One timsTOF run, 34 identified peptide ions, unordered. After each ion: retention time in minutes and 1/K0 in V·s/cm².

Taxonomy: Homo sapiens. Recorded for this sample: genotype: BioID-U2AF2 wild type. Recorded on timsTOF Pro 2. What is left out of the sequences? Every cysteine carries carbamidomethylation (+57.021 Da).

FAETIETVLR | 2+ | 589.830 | 68.9 min | 0.911
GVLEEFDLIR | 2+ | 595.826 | 85.1 min | 0.920
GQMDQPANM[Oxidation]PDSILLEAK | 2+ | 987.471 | 66.4 min | 1.172
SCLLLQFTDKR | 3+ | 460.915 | 62.5 min | 0.798
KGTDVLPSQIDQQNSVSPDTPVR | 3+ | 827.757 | 58.7 min | 0.969
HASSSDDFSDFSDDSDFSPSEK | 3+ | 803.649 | 60.2 min | 0.949
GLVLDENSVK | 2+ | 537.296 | 51.4 min | 0.906
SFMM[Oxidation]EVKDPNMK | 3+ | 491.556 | 47.7 min | 0.848
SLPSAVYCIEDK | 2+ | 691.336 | 61.3 min | 1.005
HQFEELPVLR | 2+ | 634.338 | 59.3 min | 0.976
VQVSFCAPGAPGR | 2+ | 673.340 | 56.6 min | 0.972
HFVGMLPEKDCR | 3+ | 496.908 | 39.4 min | 0.858
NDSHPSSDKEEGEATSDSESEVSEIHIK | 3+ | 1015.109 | 44.7 min | 1.065
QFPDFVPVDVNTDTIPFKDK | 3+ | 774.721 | 88.6 min | 0.922
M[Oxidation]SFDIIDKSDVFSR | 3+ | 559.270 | 70.6 min | 0.838
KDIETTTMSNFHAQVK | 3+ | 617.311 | 46.5 min | 0.919
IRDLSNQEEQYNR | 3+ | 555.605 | 32.4 min | 0.836
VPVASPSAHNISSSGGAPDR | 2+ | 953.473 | 37.8 min | 1.172
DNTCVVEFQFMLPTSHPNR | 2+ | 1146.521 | 83.4 min | 1.293
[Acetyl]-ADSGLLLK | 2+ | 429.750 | 67.9 min | 0.815
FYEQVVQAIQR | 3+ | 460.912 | 65.8 min | 0.783
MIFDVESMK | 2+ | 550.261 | 68.9 min | 0.897
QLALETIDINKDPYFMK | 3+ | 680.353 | 80.4 min | 0.952
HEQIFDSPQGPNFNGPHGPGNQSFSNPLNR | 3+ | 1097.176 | 66.7 min | 1.094
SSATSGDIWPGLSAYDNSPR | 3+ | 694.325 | 74.3 min | 0.985
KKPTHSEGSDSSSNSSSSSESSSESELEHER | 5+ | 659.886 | 14.5 min | 0.874
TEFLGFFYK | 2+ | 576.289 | 83.5 min | 0.911
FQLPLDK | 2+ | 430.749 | 61.0 min | 0.811
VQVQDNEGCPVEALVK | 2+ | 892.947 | 61.7 min | 1.125
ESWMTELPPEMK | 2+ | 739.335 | 76.2 min | 1.011
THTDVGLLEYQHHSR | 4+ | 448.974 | 34.1 min | 0.787
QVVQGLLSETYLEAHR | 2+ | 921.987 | 69.6 min | 1.211
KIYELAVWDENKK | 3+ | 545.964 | 54.6 min | 0.878
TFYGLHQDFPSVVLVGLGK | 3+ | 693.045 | 89.2 min | 0.895